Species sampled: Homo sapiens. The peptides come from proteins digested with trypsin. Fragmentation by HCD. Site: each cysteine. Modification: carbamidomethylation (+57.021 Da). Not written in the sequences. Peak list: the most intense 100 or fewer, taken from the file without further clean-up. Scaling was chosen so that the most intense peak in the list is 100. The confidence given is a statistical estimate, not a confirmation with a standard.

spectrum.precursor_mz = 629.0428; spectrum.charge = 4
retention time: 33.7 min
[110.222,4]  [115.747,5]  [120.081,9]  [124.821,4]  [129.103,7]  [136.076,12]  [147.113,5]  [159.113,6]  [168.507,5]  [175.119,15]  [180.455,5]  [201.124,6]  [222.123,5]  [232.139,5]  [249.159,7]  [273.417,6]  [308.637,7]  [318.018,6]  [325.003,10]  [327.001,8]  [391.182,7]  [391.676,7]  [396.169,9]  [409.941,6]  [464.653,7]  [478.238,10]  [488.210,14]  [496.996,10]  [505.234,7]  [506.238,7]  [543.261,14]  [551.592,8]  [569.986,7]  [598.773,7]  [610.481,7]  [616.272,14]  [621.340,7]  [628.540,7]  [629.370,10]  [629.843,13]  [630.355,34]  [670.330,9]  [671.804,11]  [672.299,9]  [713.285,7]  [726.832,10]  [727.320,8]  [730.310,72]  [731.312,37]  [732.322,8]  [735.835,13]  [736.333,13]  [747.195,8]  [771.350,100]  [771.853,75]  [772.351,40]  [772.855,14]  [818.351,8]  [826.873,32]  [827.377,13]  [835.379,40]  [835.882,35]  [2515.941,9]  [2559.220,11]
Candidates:
1. DRDTQNLQAQEEEREFYNAR picked at isotope +1 - 0.90
Modifications: none | Chemical formula: C103H158N34O40 | Theoretical neutral mass: 2511.1375 Da | Matched intensity: 70% | Bonds covered: 10 of 19 | Protein: Smad nuclear-interacting protein 1 (SNIP1, Q8TAD8) | Protein's organism: Homo sapiens | Precursor neutral mass: 2512.142 Da (M+1 peak)
Fragment assignments: imm(F) (120.08), imm(Y) (136.08), y1 (175.12), b5²⁺ (308.64), y6-H2O²⁺ (391.18), y6-NH3²⁺ (391.68), y7²⁺ (478.24), b4 (488.21), y9-NH3²⁺ (598.77), b5 (616.27), y5 (670.33), y10²⁺ (671.80), y10²⁺+i (672.30), b6-NH3 (713.29), y11-H2O²⁺ (726.83), y11-NH3²⁺ (727.32), b6 (730.31), b6+i (731.31), b6+2i (732.32), y11²⁺ (735.84), y11²⁺+i (736.33), y12²⁺ (771.35), y12²⁺+i (771.85), y12²⁺+2i (772.35), y12²⁺+3i (772.86), y13-NH3²⁺ (826.87), y13-NH3²⁺+i (827.38), y13²⁺ (835.38), y13²⁺+i (835.88)